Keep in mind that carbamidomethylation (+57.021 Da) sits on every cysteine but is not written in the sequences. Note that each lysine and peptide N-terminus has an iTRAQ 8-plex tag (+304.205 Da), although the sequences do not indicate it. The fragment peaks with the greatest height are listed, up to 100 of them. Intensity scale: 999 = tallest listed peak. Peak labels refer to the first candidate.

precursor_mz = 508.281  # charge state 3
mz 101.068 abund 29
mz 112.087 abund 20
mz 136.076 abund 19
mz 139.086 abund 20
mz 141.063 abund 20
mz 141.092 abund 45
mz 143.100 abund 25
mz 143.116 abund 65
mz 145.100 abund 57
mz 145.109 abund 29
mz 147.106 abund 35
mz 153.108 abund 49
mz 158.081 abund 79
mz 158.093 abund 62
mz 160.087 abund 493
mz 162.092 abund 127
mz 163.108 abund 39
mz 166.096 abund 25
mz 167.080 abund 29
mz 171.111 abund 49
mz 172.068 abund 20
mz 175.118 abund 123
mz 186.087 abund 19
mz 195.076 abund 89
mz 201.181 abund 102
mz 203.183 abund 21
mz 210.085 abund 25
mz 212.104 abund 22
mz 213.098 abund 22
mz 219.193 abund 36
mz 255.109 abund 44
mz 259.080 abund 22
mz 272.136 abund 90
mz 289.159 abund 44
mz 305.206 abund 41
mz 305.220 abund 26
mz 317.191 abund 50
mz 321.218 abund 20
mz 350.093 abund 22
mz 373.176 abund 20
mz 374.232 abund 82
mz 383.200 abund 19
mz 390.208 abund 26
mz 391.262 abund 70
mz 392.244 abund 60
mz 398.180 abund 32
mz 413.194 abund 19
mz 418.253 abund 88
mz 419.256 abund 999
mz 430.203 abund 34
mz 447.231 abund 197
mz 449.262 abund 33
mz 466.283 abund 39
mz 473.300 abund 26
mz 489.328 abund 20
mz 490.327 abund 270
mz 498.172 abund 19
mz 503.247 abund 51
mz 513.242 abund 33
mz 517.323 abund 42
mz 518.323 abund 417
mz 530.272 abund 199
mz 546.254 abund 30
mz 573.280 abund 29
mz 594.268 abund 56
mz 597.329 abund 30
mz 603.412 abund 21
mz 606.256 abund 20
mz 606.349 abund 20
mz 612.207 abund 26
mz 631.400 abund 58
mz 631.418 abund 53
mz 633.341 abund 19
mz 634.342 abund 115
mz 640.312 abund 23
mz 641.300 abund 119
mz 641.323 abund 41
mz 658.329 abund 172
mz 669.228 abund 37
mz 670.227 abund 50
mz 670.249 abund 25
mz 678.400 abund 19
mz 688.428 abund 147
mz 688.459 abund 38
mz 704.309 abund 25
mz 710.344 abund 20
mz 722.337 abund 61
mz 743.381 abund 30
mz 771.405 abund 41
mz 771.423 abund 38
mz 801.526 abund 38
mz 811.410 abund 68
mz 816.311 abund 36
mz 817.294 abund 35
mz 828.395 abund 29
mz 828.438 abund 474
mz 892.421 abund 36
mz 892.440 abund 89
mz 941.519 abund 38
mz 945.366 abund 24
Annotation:
imm(R-NH3)	112.087
y1-NH3	158.093
y1	175.118
y2-NH3	272.136
y2	289.159
y3-NH3	373.176
y3	390.208
a1	391.262
b1	419.256
y4-NH3	430.203
y4	447.231
a2	490.327
b2	518.323
y5	594.268
a3	603.412
b3	631.400
y6-CH4SO	658.329
b4	688.428
y6-H2O	704.309
y6	722.337
y7-CH4SO	771.405
b5	801.526
y8	892.440
y9-CH4SO	941.519
Candidate sequences:
1) NVIGLQM(+15.99)GTNR, probability 99%
Modifications: oxidation on M7
Protein: Transgelin-2 (Tagln2, Q9WVA4)
Position in protein: 172-182
Measured neutral mass: 1521.821 Da
Order not fixed by the main ion series: none

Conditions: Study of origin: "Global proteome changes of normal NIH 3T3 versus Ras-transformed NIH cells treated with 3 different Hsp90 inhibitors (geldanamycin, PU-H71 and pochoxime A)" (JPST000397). Taxon: Mus musculus. Conditions of this sample: material: cultured fibroblast cells; time: 24 h treatment; medium: DMEM with 10% fetal bovine serum; mixed in run: normal NIH-3T3 and Ras-transformed NIH-3T3 cells treated with vehicle (DMSO), geldanamycin, PU-H71 or pochoxime A. Proteolysis was carried out with trypsin. These spectra were measured on TripleTOF 5600.